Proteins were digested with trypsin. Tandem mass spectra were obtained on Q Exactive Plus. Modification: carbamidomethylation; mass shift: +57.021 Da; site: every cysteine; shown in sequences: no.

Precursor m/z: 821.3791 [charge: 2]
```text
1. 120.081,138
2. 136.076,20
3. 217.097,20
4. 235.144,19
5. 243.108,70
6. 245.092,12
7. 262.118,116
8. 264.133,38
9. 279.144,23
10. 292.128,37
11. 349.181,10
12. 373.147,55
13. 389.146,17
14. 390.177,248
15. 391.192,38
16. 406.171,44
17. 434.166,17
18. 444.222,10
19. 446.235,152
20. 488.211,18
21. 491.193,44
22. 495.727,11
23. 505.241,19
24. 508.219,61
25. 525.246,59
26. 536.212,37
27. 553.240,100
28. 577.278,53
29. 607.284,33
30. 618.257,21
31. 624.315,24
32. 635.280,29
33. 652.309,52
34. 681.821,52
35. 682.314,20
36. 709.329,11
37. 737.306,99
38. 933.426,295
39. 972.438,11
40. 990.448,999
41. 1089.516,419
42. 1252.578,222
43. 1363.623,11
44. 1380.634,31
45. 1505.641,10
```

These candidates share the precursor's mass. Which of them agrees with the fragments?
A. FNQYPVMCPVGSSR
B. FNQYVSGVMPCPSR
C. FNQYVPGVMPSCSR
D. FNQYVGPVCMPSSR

Best fit: D

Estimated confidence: almost certain
Peak annotations: y(9) (990.448), y(10) (1089.516), y(8) (933.426), b(3) (390.177), y(11) (1252.578), y(4) (446.235), immonium F (120.081), b(2) (262.118), b(4) (553.240), y(6) (737.306), internal NQ (243.108), a(4) (525.246), b(3)-NH3 (373.147), y(5) (577.278), y(12)-H2O(2+) (681.821), b(5) (652.309), internal NQY (406.171), internal QY-CO (264.133), b(4)-NH3 (536.212), internal QY (292.128), b(5)-NH3 (635.280), a(5) (624.315), y(12)-NH3(2+) (682.314), immonium Y (136.076), internal NQYV (505.241), b(2)-NH3 (245.092), y(9)-H2O (972.438), b(6) (709.329), y(9)(2+) (495.727), y(12)-NH3 (1363.623), y(3) (349.181)